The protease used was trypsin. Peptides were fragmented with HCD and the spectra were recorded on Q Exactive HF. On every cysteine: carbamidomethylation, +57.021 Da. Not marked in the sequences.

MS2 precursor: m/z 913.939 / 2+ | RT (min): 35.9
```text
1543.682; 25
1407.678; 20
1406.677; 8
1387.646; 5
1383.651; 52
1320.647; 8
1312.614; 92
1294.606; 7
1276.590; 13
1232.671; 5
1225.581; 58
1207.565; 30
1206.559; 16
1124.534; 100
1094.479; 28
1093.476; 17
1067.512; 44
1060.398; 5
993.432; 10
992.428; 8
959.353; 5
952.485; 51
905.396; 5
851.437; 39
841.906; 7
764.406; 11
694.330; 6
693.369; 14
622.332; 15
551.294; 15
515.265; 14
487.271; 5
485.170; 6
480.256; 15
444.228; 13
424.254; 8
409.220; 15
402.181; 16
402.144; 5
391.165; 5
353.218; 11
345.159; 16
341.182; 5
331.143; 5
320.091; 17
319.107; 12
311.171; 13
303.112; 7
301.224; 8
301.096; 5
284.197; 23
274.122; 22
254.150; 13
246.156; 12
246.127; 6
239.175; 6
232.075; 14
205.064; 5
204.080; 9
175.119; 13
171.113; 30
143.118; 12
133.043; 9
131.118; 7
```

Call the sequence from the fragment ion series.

Taking the precursor at m/z 913.939 with its charge of 2+, we get a neutral mass of 1825.863 Da.

y series read C-terminus first; origin at water plus a proton (19.018):
y1 175.119: +156.101 = R
y2 246.156: +71.037 = A
y3 409.220: +163.064 = Y
y4 480.256: +71.036 = A
y5 551.294: +71.038 = A
y6 622.332: +71.038 = A
y7 693.369: +71.037 = A
y8 764.406: +71.037 = A
y9 851.437: +87.031 = S
y10 952.485: +101.048 = T
y11 1067.512: +115.027 = possibly D
y12 1124.534: +57.022 = G
y13 1225.581: +101.047 = T
y14 1312.614: +87.033 = S
y15 1383.651: +71.037 = A
y16 1543.682: +160.031 = C(+57.02)
Gap between the last y ion and the whole peptide (MH+): 283.19 = unidentified residues

Take a proton (1.007) as the start and read the b series from the N-terminus:
b2 171.113: +170.106 = a gap (could be A + V, or G + L/I, in either order)
b3 284.197: +113.084 = L/I
b4 444.228: +160.031 = C(+57.02)
b5 515.265: +71.037 = A
b? 1276.590: +761.325 = unidentified residues

Partial sequence: [gap 170.106]LCASTG[gap 115.027]TSAAAAAYAR. I and L are not distinguished.

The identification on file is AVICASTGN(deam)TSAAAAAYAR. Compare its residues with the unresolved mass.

The gap of 170.106 is AV, calculated 170.106.
The gap of 115.027 is N(deam), calculated 115.027.
Whole peptide: calculated 1825.863 Da, measured 1825.863.

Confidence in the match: 99%
Identified fragments: imm. C(cam) (133.043), a2+ (143.118), b2+ (171.113), y1+ (175.119), int(CA-CO) (204.080), int(CA) (232.075), int(IC-CO) (246.127), y2+ (246.156), int(IC) (274.122), b3+ (284.197), int(CAS-H2O) (301.096), int(CAS) (319.107), int(ICA) (345.159), y3+ (409.220), b4+ (444.228), y4+ (480.256), a5+ (487.271), b5+ (515.265), y5+ (551.294), y6+ (622.332), y7+ (693.369), y8+ (764.406), y9+ (851.437), y10+ (952.485), y11+ (1067.512), y12+ (1124.534), y13-H2O+ (1207.565), y13+ (1225.581), b14+ (1276.590), y14-H2O+ (1294.606), y14+ (1312.614), y15+ (1383.651), y16+ (1543.682)